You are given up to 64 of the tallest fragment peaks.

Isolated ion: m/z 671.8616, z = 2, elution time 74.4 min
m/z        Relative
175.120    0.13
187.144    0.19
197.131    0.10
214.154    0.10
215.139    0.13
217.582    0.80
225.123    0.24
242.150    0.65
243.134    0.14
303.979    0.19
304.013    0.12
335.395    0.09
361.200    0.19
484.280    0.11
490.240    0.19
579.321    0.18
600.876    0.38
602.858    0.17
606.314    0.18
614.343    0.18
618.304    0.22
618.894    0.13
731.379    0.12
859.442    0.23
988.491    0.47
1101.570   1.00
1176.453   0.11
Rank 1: IQLEQLQEWR
Confidence in the match: 99%
Chemical formula: C60H95N17O18 | Calculated mass: 1341.7041 Da | Error: +3.4 ppm | Share of listed intensity explained: 61% | Backbone bonds with an ion: 8 of 9 | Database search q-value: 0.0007 | Source protein: Dynactin subunit 1a isoform X1 (dctn1a, A0AC58FY45) | Residues: 234-243 | Order not fixed by the main ion series: I1-Q2
Peak assignments: 175.12 is y1 | 214.15 is a2 | 215.14 is int. LE-CO | 225.12 is b2-NH3 | 242.15 is b2 | 243.13 is int. LE | 361.20 is y2 | 484.28 is b4 | 490.24 is y3 | 606.31 is y9-H2O^2+ | 618.30 is y4 | 731.38 is y5 | 859.44 is y6 | 988.49 is y7 | 1101.57 is y8

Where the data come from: Sample: Danio rerio. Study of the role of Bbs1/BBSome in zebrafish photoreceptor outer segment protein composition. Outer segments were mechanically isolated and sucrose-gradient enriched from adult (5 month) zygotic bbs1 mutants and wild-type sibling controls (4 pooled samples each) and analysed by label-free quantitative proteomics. Peptides were produced with trypsin as the protease. Note that the data were acquired on Q Exactive HF with HCD fragmentation.